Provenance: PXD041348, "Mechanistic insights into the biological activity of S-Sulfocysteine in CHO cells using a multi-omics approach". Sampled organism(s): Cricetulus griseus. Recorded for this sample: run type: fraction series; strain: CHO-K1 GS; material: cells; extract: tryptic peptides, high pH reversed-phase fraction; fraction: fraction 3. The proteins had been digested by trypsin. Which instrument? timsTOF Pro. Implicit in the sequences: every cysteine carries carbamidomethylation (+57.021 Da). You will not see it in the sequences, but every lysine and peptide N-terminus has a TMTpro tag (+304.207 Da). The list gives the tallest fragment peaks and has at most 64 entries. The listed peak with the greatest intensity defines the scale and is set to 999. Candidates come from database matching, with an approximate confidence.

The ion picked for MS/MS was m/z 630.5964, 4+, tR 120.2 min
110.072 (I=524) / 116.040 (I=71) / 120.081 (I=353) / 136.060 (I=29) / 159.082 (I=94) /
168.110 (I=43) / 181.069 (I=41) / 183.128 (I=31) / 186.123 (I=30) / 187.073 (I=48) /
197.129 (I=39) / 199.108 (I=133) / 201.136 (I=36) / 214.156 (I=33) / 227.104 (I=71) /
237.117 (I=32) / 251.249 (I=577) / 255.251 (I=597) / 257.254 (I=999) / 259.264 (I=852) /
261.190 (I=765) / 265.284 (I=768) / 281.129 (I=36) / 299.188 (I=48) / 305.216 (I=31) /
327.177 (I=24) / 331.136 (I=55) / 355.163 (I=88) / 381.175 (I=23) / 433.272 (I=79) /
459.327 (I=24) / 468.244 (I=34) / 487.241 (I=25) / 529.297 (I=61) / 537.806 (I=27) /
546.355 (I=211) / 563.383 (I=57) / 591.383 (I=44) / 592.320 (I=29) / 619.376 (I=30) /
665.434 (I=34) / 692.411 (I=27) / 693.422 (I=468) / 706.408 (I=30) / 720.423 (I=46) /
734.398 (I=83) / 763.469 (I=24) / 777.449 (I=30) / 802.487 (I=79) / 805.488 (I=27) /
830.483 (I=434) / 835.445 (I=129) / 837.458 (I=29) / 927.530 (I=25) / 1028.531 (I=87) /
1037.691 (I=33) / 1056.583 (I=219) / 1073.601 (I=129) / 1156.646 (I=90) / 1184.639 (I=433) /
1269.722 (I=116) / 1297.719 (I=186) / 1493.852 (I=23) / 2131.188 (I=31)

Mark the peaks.
433.27 b1, 546.36 b2, 693.42 b3, 830.48 b4, 927.53 b5, 1056.58 b6, 1184.64 b7, 1297.72 b8, 187.07 y2-NH3, 1493.85 b10-H2O, 665.43 a3, 802.49 a4, 1156.65 a7, 1269.72 a8, 355.16 PEQ internal, 468.24 PEQL internal, 619.38 GKE internal, 720.42 TGKE internal, 734.40 GKED internal, 110.07 imm(H), 120.08 imm(F), 305.22 cleaved tag

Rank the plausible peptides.
QLFHPEQLITGKEDAAN - 99%

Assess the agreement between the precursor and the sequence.
That is an error of -4.4 ppm, since the calculated m/z is 630.5992.

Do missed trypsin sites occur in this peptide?
missed=1; after K12.

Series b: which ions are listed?
b1, b2, b3, b4, b5, b6, b7 and b8.